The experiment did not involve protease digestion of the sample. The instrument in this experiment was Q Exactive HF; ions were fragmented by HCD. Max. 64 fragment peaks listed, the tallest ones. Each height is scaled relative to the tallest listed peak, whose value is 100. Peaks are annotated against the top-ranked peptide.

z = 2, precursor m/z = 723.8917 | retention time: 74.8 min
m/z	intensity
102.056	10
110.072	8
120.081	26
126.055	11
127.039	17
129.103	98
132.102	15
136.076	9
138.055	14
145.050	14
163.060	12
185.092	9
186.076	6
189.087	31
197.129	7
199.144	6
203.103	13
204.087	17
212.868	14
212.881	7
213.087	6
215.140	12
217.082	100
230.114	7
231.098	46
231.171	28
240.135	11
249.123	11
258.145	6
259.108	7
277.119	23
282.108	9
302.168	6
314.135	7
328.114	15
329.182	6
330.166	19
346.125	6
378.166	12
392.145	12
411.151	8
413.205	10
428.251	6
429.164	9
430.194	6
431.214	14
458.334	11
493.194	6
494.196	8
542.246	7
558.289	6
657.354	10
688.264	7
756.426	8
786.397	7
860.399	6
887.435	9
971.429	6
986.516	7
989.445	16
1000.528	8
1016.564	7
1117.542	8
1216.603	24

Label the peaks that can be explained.
217.082 [b2] | 189.087 [a2] | 231.171 [y2] | 1216.603 [b11] | 330.166 [b3] | 989.445 [b9] | 132.102 [y1] | 431.214 [b4] | 458.334 [y4] | 102.056 [imm E] | 413.205 [b4-H2O] | 1117.542 [b10] | 542.246 [b5-H2O] | 1016.564 [y9] | 971.429 [b9-H2O] | 428.251 [int AEKV] | 302.168 [a3] | 329.182 [int AEK] | 430.194 [int ETQA] | 860.399 [b8]

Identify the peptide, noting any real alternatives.
SELTETQAEKVVL, 0.99

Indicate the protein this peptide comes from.
Golgi-associated PDZ and coiled-coil motif-containing protein (GOPC, Q9HD26), residues 103 to 115.

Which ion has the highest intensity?
For m/z 217.082, the assignment is b2: the first 2 residues (SE), charge 1+.